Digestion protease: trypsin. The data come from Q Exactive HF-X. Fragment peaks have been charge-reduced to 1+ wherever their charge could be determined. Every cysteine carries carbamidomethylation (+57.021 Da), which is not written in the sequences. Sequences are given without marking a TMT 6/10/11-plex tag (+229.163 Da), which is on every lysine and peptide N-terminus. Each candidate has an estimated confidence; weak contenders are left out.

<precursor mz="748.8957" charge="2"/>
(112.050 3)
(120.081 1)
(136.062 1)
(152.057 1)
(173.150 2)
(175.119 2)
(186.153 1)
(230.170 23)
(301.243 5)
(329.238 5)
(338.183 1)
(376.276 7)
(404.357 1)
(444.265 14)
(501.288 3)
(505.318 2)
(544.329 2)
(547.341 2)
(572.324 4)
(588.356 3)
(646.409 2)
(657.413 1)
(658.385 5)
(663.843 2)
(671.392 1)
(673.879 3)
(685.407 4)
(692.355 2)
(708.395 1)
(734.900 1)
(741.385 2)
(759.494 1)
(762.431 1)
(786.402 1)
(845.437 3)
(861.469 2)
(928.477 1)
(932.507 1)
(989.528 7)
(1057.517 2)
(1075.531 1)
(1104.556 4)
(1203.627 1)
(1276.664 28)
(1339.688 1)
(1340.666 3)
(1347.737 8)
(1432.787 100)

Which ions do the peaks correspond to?
intact tag: 230.17
a1+: 301.24
b1+: 329.24
y1+: 376.28
b2+: 444.27
b3+: 501.29
y2+: 505.32
a4+: 544.33
b4+: 572.32
y3-CH4SO+: 588.36
a5+: 657.41
b5+: 685.41
b6+: 845.44
y5-CH4SO+: 861.47
b7-CH4SO+: 928.48
y6-CH4SO+: 932.51
y7-CH4SO+: 989.53
b8-CH4SO+: 1057.52
y8-CH4SO+: 1104.56

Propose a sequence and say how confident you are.
VDGALCM(ox)EK - 99%

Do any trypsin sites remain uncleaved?
Missed sites: 0.

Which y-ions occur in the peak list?
y1 and y2.

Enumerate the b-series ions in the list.
b1, b2, b3, b4, b5 and b6.

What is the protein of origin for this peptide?
Hemopexin (HPX, P02790), residues 403 to 411.